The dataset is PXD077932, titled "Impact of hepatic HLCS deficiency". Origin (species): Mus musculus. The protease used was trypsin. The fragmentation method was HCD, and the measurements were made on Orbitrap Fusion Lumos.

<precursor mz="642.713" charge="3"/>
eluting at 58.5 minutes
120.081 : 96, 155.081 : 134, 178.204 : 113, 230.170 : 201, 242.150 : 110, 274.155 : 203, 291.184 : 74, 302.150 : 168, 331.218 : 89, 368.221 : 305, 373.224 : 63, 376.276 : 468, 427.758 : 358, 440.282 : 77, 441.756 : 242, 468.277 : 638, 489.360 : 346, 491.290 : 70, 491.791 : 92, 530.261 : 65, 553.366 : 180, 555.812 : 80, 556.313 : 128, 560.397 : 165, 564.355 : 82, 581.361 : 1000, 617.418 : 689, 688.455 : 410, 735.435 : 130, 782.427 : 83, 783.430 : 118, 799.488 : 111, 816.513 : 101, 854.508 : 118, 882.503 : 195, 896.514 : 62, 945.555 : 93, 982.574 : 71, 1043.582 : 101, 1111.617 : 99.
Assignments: 376.276: y1, 489.360: y2, 560.397: y3, 617.418: y4, 688.455: y5, 816.513: y6, 945.555: y7, 331.218: b1, 468.277: b2, 581.361: b3, 291.184: b3 2+, 735.435: b5, 368.221: b5 2+, 882.503: b6, 441.756: b6 2+, 491.290: b7 2+, 555.812: b8 2+, 799.488: y6-NH3, 440.282: a2, 553.366: a3, 854.508: a6, 155.081: PG internal, 242.150: GAL internal, 302.150: PGF internal, 530.261: PGFVE internal, 120.081: F immonium, 230.170: whole tag
Plausible peptides:
1) [TMT6plex]-THLPGFVEQAGALK[TMT6plex], 99%
PTMs: a TMT 6/10/11-plex tag on the N-terminus and a TMT 6/10/11-plex tag on K14 | Intensity explained: 80% | Cleavages seen: 12 of 13 | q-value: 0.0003 | Protein: Peroxiredoxin-5, mitochondrial (Prdx5, P99029) | Measured neutral mass: 1925.117 Da | Order not shown by the fragments: P4-G5